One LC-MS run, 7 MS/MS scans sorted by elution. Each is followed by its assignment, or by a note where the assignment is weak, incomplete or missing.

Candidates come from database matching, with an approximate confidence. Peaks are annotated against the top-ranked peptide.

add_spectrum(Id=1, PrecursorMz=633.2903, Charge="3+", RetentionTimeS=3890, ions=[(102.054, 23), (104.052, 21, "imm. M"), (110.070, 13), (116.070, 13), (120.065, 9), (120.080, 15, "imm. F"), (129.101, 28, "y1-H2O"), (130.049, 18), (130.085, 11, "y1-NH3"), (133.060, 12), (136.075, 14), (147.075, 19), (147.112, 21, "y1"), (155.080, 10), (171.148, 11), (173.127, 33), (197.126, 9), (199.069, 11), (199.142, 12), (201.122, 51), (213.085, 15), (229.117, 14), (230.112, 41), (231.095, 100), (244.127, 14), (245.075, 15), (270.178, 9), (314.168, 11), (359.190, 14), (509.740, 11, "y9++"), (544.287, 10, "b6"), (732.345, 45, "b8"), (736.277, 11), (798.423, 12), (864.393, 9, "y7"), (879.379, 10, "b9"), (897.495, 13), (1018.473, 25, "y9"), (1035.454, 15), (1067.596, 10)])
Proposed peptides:
1. KGGFPGMGM(+15.99)PGNMNNLMK isolated at M+1 [good]
Bonds covered: 5 of 17

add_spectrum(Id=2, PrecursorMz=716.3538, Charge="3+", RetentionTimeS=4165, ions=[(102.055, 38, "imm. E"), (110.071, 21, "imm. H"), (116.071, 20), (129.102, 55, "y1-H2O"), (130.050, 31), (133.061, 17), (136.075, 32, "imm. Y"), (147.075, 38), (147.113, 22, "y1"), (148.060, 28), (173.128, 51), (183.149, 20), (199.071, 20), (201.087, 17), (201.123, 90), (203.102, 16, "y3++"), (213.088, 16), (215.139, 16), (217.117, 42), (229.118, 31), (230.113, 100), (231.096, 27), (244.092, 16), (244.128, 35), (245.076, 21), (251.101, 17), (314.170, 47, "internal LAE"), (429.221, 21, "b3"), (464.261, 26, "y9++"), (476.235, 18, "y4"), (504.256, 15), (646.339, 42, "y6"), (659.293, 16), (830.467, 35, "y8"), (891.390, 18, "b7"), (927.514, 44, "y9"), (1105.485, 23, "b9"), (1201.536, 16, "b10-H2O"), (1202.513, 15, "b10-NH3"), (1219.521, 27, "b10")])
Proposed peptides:
1. KYHPDSYVDNPLAGLAEEK isolated at M+1 [firm]
Bonds covered: 9 of 18

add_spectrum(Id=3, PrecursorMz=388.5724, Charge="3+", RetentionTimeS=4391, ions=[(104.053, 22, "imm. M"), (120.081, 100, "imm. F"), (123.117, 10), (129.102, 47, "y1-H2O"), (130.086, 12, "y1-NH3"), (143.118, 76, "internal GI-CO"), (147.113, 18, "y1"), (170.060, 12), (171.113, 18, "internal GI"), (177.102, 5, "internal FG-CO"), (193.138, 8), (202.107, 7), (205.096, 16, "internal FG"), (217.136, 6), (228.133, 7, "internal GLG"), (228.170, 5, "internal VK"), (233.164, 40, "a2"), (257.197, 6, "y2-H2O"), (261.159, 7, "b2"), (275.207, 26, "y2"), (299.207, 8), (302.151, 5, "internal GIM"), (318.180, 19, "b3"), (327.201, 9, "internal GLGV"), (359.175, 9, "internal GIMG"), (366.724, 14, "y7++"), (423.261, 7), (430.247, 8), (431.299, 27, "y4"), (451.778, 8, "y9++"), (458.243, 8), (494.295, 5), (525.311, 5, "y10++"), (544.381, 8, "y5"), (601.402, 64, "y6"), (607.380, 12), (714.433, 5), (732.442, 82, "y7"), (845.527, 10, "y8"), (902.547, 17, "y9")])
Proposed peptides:
1. IFGIMGLGVKK isolated at M+1 [firm]
Bonds covered: 9 of 10

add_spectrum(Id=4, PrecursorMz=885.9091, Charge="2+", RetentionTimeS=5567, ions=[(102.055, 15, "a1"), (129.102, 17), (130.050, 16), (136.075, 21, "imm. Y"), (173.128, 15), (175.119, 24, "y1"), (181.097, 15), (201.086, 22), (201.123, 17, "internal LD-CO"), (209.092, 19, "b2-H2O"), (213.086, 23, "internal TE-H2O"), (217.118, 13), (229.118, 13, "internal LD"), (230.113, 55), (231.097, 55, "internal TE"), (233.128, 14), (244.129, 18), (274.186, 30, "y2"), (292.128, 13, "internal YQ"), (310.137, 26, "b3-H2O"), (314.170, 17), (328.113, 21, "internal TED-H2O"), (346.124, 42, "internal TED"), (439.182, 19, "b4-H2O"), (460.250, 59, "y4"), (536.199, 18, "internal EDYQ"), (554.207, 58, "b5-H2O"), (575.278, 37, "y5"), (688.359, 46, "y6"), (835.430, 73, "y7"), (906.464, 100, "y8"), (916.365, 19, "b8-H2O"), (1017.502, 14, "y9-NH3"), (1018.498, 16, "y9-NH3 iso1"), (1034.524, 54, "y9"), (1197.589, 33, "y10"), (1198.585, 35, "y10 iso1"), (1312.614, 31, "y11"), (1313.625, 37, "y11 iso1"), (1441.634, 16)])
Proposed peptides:
1. EPTEDYQAFLDGEVR isolated at M+2 [firm]
Bonds covered: 10 of 14

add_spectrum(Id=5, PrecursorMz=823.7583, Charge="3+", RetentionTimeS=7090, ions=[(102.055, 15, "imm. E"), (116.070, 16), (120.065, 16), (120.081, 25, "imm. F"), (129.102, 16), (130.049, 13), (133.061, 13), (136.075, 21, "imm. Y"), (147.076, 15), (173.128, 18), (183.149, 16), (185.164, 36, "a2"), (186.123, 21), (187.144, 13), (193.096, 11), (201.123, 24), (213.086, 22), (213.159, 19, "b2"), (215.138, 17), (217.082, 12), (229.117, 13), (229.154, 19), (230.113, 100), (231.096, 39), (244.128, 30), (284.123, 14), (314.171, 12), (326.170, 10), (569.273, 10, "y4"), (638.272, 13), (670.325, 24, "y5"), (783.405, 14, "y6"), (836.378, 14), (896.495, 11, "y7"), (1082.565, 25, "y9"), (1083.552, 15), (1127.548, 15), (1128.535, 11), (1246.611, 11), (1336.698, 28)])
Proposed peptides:
1. IVEQTLLYDFYGELLTEHQR isolated at M+2 [good]
Bonds covered: 6 of 19

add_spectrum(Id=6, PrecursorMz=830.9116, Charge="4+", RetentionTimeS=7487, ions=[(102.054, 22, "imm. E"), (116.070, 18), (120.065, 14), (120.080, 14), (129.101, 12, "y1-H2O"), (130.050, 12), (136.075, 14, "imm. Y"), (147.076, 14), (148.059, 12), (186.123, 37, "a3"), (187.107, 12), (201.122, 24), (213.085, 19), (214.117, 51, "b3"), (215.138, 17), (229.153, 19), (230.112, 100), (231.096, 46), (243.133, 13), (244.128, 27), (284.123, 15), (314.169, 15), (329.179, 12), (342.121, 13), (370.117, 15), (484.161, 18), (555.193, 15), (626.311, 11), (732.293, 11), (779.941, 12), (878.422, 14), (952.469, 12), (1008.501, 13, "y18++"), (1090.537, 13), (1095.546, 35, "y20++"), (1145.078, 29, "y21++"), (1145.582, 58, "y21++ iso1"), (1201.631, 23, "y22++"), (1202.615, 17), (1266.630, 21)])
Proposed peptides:
1. GGVLDMDTEIVSSLTSHGPGYISEELKDLEK isolated at M+1 [tentative]

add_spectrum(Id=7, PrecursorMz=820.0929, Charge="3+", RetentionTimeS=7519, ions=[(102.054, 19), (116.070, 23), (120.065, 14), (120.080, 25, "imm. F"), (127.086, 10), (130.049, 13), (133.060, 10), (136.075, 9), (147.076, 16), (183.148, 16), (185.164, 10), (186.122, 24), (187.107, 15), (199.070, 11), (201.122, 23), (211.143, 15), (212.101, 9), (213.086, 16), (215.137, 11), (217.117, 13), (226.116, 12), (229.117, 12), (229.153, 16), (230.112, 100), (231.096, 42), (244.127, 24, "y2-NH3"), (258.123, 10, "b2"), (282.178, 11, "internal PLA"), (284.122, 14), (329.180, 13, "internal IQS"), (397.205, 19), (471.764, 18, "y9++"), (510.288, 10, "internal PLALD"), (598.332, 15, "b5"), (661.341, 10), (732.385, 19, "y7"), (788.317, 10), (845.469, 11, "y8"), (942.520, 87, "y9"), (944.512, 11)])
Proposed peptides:
1. WAVQLIQSN(+0.98)FDNVPLALDTANK [tentative]
2. WAVQLIQSNFDN(+0.98)VPLALDTANK [speculative]
3. WAVQLIQ(+0.98)SNFDNVPLALDTANK [speculative]
4. WAVQLIQSNFDNVPLALDTANK isolated at M+1 [speculative]

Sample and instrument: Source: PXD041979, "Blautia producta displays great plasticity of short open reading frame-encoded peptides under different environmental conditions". Origin (species): Blautia producta ATCC 27340 = DSM 2950. These conditions combined YCFA or BHI medium, different pH values and supplements (yeast extract, short-chain fatty acids or LPS). Full proteomes and low-molecular-weight fractions (after acidic or basic depletion of large proteins) were analysed by bottom-up proteomics, and two conditions were also analysed by top-down proteomics. Recorded for this sample: strain: DSM 2950; genome: CP039126; material: cells; time: exponential phase; medium: YCFA; extract: low-molecular-weight fraction, basic depletion (ACN/TEAB). The digestion used trypsin. Method used for fragmentation: HCD.